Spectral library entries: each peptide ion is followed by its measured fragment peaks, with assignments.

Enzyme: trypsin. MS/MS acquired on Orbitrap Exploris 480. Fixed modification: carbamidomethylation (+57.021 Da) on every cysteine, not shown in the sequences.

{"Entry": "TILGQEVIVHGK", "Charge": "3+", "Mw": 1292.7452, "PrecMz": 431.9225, "data": {"110.071": [12.7, "immonium H"], "120.081": 12.6, "129.102": [25.2, "y1-H2O"], "130.086": [7.5, "y1-NH3"], "136.076": 9.2, "142.122": 4.4, "147.113": [10.8, "y1"], "170.060": 4.0, "171.113": [4.7, "int(LG)"], "175.119": 8.1, "185.165": 3.0, "186.087": [8.3, "int(GQ)"], "187.144": [100.0, "a2"], "195.087": [4.9, "int(HG)"], "197.165": 3.2, "199.181": 3.4, "201.123": [6.0, "int(EV-CO)"], "204.134": [11.2, "y2"], "208.953": 3.3, "210.950": 3.7, "215.139": [18.3, "b2"], "229.118": [3.1, "int(EV)"], "237.135": [4.5, "int(VH)"], "258.109": [3.1, "int(QE)"], "259.122": 3.6, "285.228": 8.4, "298.104": 3.6, "299.172": [6.5, "int(LGQ)"], "315.130": [5.3, "int(GQE)"], "317.175": 5.7, "323.183": [4.4, "y3-H2O"], "337.114": 5.2, "341.193": [35.2, "y3"], "350.219": [5.1, "int(IVH)"], "362.170": 3.4, "428.214": [5.2, "int(LGQE)"], "440.262": [23.8, "y4"], "472.324": 5.1, "475.257": [5.2, "y9-NH3++"], "482.260": 3.0, "522.292": 3.4, "527.283": 3.5, "553.346": [33.5, "y5"], "578.329": 3.0, "581.292": 3.4, "585.408": 7.0, "603.349": 4.3, "621.360": 11.7, "652.414": [24.3, "y6"], "678.349": 5.6, "724.329": 3.7, "734.444": 11.6, "763.440": [4.5, "y7-H2O"], "781.456": [30.4, "y7"], "845.496": 7.6, "873.494": 3.7, "891.504": [16.7, "y8-H2O"], "892.489": [10.5, "y8-NH3"], "909.517": [4.2, "y8"], "931.502": 7.2, "949.510": [8.2, "y9-NH3"], "966.536": [33.0, "y9"], "1079.621": [4.6, "y10"], "1088.586": 3.1}}
Certainty: 0.99